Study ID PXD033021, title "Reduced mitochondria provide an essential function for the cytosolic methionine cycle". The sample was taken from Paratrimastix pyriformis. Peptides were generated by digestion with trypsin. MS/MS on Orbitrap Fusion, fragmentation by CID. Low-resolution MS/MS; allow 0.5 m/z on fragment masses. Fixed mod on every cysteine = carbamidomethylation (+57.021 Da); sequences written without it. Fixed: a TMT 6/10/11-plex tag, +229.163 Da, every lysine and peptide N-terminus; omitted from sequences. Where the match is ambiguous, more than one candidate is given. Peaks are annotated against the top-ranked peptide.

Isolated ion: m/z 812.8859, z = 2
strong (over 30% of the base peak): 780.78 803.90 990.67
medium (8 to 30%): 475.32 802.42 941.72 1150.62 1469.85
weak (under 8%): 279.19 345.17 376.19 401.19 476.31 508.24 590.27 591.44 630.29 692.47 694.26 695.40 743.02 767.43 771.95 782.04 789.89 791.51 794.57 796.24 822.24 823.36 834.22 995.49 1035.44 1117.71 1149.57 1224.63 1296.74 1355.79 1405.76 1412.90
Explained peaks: 401.19: y4; 630.29: y6; 834.22: y8; 1296.74: y12; 692.47: b4; 791.51: b5; 995.49: b7; 1224.63: b9; 1355.79: b10; 1412.90: b11; 1469.85: b12; 803.90: precursor-H2O^2+
Rank 1: VSFEVGM[Oxidation]TQMGGH
Estimated probability: 0.98
Not ruled out: n/a
Mods: oxidation on M7
Molecular formula: C66[13C]4H110N17[15N]O22S2
Error: -1.0 ppm
Bond coverage: 8 of 12
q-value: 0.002
Neutral mass: 1623.757 Da
Order taken from the database: S2-E4, G6-M7, T8-Q9